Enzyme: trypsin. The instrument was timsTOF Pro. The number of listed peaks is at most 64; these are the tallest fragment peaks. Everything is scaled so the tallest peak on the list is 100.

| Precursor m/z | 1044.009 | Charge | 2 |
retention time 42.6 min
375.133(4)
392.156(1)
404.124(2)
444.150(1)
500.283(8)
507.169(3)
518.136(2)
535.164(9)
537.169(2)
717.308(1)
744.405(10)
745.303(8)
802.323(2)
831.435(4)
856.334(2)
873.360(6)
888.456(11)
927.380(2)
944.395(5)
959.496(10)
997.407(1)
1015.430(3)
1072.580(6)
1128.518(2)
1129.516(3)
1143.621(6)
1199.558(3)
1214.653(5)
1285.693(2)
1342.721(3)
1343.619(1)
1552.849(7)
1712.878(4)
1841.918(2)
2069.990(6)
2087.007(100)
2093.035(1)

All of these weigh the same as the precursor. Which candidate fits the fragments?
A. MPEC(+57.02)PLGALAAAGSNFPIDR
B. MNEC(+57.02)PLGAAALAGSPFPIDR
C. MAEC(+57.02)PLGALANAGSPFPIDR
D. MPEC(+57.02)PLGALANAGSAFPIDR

B (MNEC(+57.02)PLGAAALAGSPFPIDR). A count of matched b and y ions gives 1 for A, 23 for B, 8 for C and 1 for D.

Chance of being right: 99%
Identified fragments: 375.133 (b3), 404.124 (int. NEC(+57.02)), 500.283 (y4), 507.169 (a4), 518.136 (b4-NH3), 535.164 (b4), 717.308 (a6), 744.405 (y6), 745.303 (b6), 802.323 (b7), 831.435 (y7), 856.334 (b8-NH3), 873.360 (b8), 888.456 (y8), 944.395 (b9), 959.496 (y9), 1015.430 (b10), 1072.580 (y10), 1128.518 (b11), 1143.621 (y11), 1199.558 (b12), 1214.653 (y12), 1285.693 (y13), 1342.721 (y14), 1343.619 (b14), 1552.849 (y16), 1712.878 (y17), 1841.918 (y18), 2087.007 (prec)